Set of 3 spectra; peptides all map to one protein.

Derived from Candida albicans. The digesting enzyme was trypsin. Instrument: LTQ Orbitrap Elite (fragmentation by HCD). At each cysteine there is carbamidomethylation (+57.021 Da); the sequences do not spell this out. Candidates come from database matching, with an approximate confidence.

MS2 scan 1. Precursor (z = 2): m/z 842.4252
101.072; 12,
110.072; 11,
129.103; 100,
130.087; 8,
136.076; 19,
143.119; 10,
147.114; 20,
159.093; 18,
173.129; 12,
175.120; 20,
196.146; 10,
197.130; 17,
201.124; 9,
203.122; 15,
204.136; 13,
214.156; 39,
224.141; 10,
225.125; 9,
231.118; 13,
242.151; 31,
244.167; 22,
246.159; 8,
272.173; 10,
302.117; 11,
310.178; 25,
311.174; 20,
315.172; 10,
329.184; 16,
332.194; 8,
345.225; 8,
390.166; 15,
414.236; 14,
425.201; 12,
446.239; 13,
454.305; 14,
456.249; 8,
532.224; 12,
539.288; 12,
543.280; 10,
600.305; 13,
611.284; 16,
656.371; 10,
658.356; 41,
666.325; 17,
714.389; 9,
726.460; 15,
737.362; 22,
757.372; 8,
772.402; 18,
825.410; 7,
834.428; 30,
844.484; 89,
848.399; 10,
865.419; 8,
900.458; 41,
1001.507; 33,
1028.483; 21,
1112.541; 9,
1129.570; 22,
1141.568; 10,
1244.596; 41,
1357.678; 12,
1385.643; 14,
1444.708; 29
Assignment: GLKDELYQAGYNQGK
Reliability: almost certain
Assignments: 129.10: y1-H2O | 1001.51: b9-NH3 | 737.36: y7 | 1028.48: y9 | 147.11: y1 | 136.08: imm Y | 666.33: y6 | 1385.64: y12 | 414.24: b4 | 446.24: y4 | 204.14: y2 | 101.07: imm Q | 143.12: a2 | 315.17: y3-NH3 | 848.40: y8-NH3 | 1141.57: y10 | 656.37: b6 | 543.28: b5 | 757.37: y13(2+) | 130.09: y1-NH3 | 332.19: y3 | 865.42: y8

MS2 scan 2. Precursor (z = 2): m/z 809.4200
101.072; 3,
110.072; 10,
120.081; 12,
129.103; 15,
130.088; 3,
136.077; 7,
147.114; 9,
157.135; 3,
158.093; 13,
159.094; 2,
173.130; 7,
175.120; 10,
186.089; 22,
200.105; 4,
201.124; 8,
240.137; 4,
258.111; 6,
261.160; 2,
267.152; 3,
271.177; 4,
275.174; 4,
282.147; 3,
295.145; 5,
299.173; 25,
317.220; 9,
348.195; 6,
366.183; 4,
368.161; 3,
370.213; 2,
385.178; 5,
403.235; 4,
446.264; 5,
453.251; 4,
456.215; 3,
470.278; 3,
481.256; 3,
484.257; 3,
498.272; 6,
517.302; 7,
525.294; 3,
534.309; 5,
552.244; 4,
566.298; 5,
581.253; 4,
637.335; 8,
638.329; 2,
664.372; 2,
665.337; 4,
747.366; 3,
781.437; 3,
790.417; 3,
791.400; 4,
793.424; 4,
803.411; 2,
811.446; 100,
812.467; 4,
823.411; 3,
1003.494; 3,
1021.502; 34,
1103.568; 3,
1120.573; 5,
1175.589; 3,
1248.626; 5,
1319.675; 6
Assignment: NAIAGAVPTGEAYQAGK
Reliability: almost certain
Assignments: 1021.50: y10 | 299.17: b3 | 186.09: b2 | 129.10: y1-H2O | 158.09: a2 | 147.11: y1 | 637.34: y6 | 136.08: imm Y | 1319.68: y14 | 498.27: b6 | 258.11: internal GEA | 566.30: y5 | 1120.57: y11 | 1248.63: y13 | 271.18: a3 | 403.24: y4 | 275.17: y3 | 200.11: internal AGA | 282.15: b3-NH3 | 130.09: y1-NH3 | 823.41: y8 | 101.07: imm Q | 456.22: internal PTGEA | 1003.49: y10-H2O | 470.28: a6 | 370.21: b4

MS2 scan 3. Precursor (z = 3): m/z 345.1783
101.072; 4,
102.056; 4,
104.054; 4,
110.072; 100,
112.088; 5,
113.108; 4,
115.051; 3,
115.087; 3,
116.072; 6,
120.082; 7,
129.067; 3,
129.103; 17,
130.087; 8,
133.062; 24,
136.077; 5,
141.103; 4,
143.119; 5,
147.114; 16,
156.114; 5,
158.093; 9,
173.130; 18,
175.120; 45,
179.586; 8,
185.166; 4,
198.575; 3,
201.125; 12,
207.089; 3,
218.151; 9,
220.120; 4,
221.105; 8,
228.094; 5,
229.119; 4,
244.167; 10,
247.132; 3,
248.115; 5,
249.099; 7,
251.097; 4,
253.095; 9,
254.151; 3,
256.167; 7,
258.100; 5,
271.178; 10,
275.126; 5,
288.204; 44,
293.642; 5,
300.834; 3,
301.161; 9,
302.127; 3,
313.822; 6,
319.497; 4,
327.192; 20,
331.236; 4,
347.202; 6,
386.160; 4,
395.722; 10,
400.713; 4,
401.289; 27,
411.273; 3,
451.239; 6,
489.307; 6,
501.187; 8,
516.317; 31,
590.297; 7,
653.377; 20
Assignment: DQHHDILR
Reliability: almost certain
Assignments: 110.07: imm H | 175.12: y1 | 288.20: y2 | 516.32: y4 | 401.29: y3 | 653.38: y5 | 327.19: y5(2+) | 201.13: internal DI-CO | 271.18: y2-NH3 | 395.72: y6(2+) | 158.09: y1-NH3 | 253.10: internal HD | 501.19: b4-NH3 | 451.24: y7-NH3(2+) | 275.13: internal HH | 112.09: imm R-NH3 | 229.12: internal DI | 101.07: imm Q | 251.10: b4-NH3(2+) | 247.13: internal HH-CO

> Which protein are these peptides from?
Uncharacterized protein (CAALFM_C111200WA, A0A1D8PF42).